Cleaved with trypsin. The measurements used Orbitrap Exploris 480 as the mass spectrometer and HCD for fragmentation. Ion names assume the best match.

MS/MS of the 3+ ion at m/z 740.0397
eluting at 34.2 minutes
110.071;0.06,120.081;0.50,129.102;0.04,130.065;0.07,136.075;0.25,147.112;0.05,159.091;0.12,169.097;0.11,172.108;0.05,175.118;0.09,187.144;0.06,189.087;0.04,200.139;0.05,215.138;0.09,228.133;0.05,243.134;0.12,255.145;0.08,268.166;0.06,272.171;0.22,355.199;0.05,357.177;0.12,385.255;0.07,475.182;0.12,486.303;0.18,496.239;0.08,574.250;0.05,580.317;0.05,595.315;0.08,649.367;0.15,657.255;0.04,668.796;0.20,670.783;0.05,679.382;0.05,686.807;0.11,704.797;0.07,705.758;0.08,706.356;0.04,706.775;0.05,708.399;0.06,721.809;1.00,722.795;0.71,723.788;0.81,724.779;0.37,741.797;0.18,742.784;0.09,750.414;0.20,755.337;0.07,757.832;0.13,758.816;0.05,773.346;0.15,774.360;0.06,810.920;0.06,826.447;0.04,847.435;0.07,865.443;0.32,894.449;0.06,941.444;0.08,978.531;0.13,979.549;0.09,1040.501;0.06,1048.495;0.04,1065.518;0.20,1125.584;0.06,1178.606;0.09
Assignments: {"y1": 147.112, "y4": 496.239, "y5": 595.315, "y6": 708.399, "y8": 894.449, "y10": 1065.518, "y11": 1178.606, "b7": 773.346, "b9": 941.444, "b10": 1040.501, "y1-H2O": 129.102, "y10-NH3": 1048.495, "b6-NH3": 657.255, "b7-H2O": 755.337, "a2": 172.108, "F immonium": 120.081}
Likeliest peptide: QAPDFDVPAVLGNGEIVDSFK
Assignment confidence: good
Could also be: none
Explained intensity: 19%
Backbone bonds with an ion: 9 of 20
Probable second peptide in the scan: LENLEEM(+15.99)DTFLDTYTLPR (3+, m/z 739.35): y1 175.118, b2 243.134, y2 272.171, b3 357.177, y3 385.255, y4 486.303, y5 649.367, y6 750.414, y7 865.443, y8 978.531